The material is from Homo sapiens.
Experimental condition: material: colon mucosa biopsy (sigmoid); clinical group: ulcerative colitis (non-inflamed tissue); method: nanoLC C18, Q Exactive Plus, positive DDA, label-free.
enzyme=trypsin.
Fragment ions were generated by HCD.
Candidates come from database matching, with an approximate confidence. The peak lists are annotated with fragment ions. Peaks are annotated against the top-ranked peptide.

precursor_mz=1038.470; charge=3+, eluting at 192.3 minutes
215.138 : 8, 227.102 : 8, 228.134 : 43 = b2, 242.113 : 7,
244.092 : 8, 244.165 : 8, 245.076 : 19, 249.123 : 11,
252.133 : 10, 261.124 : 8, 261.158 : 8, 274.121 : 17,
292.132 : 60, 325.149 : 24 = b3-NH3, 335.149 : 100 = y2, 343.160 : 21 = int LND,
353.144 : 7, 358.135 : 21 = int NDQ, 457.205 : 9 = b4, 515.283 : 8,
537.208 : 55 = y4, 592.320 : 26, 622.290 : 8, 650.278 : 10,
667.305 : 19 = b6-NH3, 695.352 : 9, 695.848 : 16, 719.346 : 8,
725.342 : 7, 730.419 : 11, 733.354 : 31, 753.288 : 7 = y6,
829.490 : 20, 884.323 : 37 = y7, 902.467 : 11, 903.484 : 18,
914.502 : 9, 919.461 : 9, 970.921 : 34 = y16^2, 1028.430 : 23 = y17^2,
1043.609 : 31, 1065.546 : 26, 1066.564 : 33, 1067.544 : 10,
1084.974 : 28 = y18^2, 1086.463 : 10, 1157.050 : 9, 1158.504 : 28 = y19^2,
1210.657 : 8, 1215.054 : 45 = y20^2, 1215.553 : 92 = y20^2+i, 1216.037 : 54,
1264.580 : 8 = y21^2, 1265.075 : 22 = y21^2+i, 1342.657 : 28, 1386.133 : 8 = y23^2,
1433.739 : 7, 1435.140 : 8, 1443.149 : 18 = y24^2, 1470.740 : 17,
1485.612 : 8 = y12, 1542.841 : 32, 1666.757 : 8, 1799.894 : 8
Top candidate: NLNDQVLFIDQGNRPLFEDMTDSDC[Carbamidomethyl]R picked at isotope +1 (prob. 85%)
Mods: carbamidomethylation on C25; Chemical formula: C130H202N38O47S2; From protein: Interleukin-18 (IL18, Q14116); Position in protein: 50-75; Species: Homo sapiens; Measured neutral mass: 3112.388 Da (M+1 peak); Order not fixed by the main ion series: N1-L2, Q11-R14, P15-D19, T21-D22, S23-D24, C25-R26